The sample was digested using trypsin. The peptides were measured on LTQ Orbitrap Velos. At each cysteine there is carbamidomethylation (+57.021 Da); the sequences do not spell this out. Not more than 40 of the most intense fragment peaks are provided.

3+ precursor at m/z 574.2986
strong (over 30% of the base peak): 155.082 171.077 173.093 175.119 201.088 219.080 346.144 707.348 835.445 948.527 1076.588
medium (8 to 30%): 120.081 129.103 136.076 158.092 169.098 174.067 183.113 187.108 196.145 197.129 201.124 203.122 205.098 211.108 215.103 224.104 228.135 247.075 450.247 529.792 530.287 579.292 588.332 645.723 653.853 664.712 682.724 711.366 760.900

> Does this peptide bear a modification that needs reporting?
No, none.

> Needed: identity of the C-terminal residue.
Arginine (R).

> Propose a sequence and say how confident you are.
AEVDMVQIKQEFQR (0.99)

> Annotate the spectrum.
120.081: immonium F | 158.092: y1-17 | 173.093: a2 | 175.119: y1 | 187.108: VD-28 internal | 201.088: b2 | 215.103: VD internal | 219.080: DM-28 internal | 228.135: VQ internal | 247.075: DM internal | 346.144: VDM internal | 450.247: y3 | 529.792: y8-18^2 | 530.287: y8-17^2 | 579.292: y4 | 588.332: y9^2 | 653.853: y10^2 | 707.348: y5 | 711.366: y11^2 | 760.900: y12^2 | 835.445: y6 | 948.527: y7 | 1076.588: y8

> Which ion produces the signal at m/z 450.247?
The m/z 450.247 peak is y3, meaning the last 3 residues (FQR), charge 1+.

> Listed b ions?
b2.

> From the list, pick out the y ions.
y1, y3, y4, y5, y6, y7, y8, y9, y10, y11 and y12.

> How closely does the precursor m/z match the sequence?
+7.3 ppm, based on a calculated m/z of 574.2944.